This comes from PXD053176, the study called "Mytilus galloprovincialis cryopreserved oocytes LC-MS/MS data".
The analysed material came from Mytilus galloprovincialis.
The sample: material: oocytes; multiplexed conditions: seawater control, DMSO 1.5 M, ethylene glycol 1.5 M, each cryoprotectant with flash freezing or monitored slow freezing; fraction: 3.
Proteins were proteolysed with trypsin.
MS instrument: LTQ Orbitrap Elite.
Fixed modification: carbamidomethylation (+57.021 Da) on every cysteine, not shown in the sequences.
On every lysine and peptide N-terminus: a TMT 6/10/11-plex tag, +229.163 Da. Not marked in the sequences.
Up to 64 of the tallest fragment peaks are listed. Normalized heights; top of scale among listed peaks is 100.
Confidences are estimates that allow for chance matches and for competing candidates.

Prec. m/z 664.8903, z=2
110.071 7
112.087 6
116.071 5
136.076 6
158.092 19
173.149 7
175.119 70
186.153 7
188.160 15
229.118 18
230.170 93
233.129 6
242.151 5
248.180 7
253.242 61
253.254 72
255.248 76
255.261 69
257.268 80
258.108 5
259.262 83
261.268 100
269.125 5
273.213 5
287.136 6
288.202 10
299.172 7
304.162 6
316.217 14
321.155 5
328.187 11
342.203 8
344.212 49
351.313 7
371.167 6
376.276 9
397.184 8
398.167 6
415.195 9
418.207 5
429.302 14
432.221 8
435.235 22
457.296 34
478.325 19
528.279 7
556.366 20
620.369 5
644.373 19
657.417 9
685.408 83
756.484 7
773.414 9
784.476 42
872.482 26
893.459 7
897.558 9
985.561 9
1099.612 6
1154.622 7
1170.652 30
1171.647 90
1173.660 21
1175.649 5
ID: NIVEVIQER
Probability: 0.99
Calculated monoisotopic mass: 1327.7663 Da | Share of listed intensity explained: 39% | Observed mass: 1327.766 Da | Order taken from the database: none
Peak annotations: 230.170 intact tag, 685.408 b4+, 175.119 y1+, 344.212 b1+, 784.476 b5+, 457.296 b2+, 872.482 y7+, 556.366 b3+, 644.373 y5+, 158.092 y1-NH3+, 429.302 a2+, 316.217 a1+, 328.187 VEV internal, 985.561 y8+, 657.417 a4+, 773.414 y6+, 897.558 b6+, 415.195 y3-NH3+, 432.221 y3+, 342.203 IVE internal, 756.484 a5+, 528.279 y4-NH3+, 287.136 y2-NH3+, 112.087 imm(R-NH3), 304.162 y2+